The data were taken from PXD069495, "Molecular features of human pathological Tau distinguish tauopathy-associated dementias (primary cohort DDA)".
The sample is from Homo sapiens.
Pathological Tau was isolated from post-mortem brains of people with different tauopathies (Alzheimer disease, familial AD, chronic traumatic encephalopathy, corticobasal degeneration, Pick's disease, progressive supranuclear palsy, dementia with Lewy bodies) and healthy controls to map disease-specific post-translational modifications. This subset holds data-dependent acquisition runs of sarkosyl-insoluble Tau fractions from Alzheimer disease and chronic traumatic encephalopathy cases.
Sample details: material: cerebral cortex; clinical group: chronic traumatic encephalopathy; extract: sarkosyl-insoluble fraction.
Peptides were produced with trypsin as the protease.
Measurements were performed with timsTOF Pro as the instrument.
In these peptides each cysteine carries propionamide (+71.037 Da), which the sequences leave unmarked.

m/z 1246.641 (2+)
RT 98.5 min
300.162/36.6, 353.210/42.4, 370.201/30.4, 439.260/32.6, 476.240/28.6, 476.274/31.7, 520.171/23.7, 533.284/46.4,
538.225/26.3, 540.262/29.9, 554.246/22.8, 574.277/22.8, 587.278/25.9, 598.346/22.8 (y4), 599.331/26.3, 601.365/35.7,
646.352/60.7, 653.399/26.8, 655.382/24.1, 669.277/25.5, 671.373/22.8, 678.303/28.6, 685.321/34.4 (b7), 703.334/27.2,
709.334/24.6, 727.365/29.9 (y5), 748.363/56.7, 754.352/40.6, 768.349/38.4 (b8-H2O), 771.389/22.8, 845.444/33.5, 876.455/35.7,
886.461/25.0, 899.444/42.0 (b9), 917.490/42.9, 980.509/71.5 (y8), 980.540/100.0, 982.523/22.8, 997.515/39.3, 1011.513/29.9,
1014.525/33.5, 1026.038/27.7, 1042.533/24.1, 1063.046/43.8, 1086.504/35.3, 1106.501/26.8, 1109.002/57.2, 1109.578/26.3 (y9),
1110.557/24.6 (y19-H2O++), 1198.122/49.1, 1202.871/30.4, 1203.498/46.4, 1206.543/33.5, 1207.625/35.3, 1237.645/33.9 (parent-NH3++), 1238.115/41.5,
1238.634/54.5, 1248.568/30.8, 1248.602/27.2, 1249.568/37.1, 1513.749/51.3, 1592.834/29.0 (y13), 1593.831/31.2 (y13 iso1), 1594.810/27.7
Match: VPGDQTSTIIQELEPGVEYFIR at M+1 [45%] or VPGDQTSTIIQ(+0.98)ELEPGVEYFIR [10%] or other [45%]
Either deamidation, or the instrument picked a heavier isotope.
Observed mass: 2491.267 Da (M+1 peak)